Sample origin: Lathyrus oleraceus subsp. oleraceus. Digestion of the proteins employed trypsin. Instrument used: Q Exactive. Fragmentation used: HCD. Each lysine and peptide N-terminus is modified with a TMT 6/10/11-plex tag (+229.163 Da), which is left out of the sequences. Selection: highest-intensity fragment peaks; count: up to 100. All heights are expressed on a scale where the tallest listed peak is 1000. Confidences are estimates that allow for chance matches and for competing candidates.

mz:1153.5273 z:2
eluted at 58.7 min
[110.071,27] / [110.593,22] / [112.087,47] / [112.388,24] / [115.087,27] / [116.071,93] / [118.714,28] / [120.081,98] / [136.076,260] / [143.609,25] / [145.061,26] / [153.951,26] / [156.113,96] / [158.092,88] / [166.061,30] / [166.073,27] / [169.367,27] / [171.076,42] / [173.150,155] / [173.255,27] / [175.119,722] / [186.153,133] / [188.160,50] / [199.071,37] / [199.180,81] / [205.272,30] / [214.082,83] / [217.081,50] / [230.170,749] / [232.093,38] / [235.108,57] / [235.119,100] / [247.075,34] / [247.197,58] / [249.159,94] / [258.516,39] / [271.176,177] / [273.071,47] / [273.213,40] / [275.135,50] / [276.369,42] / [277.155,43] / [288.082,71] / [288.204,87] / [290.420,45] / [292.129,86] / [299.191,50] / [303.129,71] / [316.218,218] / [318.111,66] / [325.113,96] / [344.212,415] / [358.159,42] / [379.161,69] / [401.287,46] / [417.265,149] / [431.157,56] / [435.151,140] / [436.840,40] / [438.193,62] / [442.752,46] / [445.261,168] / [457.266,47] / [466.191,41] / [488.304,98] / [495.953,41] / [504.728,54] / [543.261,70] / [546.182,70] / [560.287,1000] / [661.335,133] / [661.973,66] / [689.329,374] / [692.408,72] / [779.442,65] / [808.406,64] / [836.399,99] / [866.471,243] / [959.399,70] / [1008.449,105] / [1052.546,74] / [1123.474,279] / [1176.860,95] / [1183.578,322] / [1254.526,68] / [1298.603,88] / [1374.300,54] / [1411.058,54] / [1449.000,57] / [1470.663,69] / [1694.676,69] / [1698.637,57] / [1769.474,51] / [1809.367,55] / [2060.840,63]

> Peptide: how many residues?
It contains 19 residues.

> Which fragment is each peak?
175.119 [y1], 288.204 [y2], 401.287 [y3], 692.408 [y6], 779.442 [y7], 866.471 [y8], 1052.546 [y10], 1183.578 [y11], 1298.603 [y12], 1470.663 [y14], 344.212 [b1], 445.261 [b2], 560.287 [b3], 689.329 [b4], 836.399 [b5], 1008.449 [b7], 1123.474 [b8], 1254.526 [b9], 158.092 [y1-NH3], 271.176 [y2-NH3], 543.261 [b3-NH3], 316.218 [a1], 417.265 [a2], 661.335 [a4], 808.406 [a5], 145.061 [int SG], 199.071 [int TD-H2O], 214.082 [int SSG-H2O], 217.081 [int TD], 232.093 [int SSG], 235.108 [int AY], 247.075 [int DM], 249.159 [int YI-CO], 277.155 [int YI], 288.082 [int GDD], 292.129 [int GAY], 303.129 [int SSGA], 318.111 [int MGE], 379.161 [int SGAY], 435.151 [int FGDD], 112.087 [immonium R-NH3], 120.081 [immonium F], 136.076 [immonium Y], 230.170 [intact tag]

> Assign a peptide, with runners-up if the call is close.
NTDEFGDDMGESSGAYIIR
Match confidence: almost certain, 99%

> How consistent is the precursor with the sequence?
Compared with the calculated m/z (1153.5258), the error amounts to +1.3 ppm.

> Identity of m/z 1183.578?
m/z 1183.578 = y11; the last 11 residues (MGESSGAYIIR), charge 1+.

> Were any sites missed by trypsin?
No missed sites.

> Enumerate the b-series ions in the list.
b1, b2, b3, b4, b5, b7, b8 and b9.